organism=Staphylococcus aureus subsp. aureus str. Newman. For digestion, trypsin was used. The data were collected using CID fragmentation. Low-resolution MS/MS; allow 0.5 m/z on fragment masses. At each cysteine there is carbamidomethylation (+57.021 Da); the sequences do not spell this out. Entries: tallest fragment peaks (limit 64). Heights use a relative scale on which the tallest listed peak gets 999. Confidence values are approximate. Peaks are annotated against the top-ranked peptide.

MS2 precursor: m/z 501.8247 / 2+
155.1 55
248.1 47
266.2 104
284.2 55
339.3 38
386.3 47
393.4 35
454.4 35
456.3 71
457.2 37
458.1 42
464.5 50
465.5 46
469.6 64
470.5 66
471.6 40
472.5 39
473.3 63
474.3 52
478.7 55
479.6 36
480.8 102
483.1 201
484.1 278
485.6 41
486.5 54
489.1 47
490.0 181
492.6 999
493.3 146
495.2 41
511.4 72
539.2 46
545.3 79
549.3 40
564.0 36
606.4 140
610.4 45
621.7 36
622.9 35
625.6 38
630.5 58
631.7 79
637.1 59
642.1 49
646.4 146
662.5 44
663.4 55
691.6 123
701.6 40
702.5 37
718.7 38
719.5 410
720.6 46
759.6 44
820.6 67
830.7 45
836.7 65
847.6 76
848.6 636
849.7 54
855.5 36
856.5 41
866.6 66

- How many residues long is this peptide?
  Residue count: 9.

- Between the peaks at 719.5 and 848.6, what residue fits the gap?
  The observed gap, 129.1, agrees with the residue mass of glutamate (E), 129.0.

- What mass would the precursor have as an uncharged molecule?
  1001.635 Da, found by subtracting 1.00728 from the m/z and multiplying the difference by 2.

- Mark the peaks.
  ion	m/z
y2-H2O or b5-H2O^2+	266.2
y2	284.2
b3	393.4
y4	454.4
y5	511.4
b6	606.4
y6	610.4
a7	691.6
b7	719.5
b7 isotope	720.6
a8	820.6
b8-H2O	830.7
y8	836.7
b8	848.6
b8 isotope	849.7

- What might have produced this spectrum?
  R(+10.01)LIVGGLEK(+8.01)
Match probability: 99%
Other candidates: none close